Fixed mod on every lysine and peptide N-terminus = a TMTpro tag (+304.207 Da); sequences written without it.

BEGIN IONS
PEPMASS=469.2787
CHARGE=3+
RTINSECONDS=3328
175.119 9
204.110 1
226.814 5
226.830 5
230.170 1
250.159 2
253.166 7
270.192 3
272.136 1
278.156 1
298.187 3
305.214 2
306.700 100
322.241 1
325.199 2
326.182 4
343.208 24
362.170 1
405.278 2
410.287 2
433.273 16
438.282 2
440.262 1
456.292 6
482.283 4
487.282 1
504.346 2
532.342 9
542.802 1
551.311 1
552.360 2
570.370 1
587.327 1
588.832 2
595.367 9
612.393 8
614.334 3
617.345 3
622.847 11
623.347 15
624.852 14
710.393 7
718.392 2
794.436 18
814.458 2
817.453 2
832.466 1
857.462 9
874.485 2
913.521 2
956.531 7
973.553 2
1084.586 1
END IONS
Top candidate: QVFDLRPAR [0.99]
Modified residues: only the fixed ones
Calculated monoisotopic mass: 1404.8162 Da
Intensity explained: 72%
Backbone bonds with an ion: 6 of 8
Source protein: S-adenosylmethionine synthase (metK, Q6MPK2)
Taxon: Bdellovibrio bacteriovorus
Measured neutral mass: 1404.814 Da
Order taken from the database: F3-D4, P7-A8
Fragment matches:
* 175.119 = y1
* 250.159 = y4^2
* 270.192 = int. LR
* 298.187 = y5-NH3^2
* 305.214 = cleaved tag
* 306.700 = y5^2
* 325.199 = y3-H2O
* 326.182 = y3-NH3
* 343.208 = y3
* 362.170 = int. VFD
* 405.278 = a1
* 433.273 = b1
* 438.282 = int. LRPA
* 482.283 = y4-NH3
* 487.282 = y8^2
* 504.346 = a2
* 532.342 = b2
* 595.367 = y5-NH3
* 612.393 = y5
* 710.393 = y6-NH3
* 794.436 = b4
* 857.462 = y7-NH3
* 874.485 = y7
* 956.531 = y8-NH3
* 973.553 = y8

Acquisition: Organism: Bdellovibrio bacteriovorus HD100. Conditions of this sample: strain: HD100 and K-12 MG1655; material: cell pellet; genotype: wild type; medium: Ca/HEPES buffer. Cleaved with trypsin. Data were collected on Orbitrap Fusion Lumos.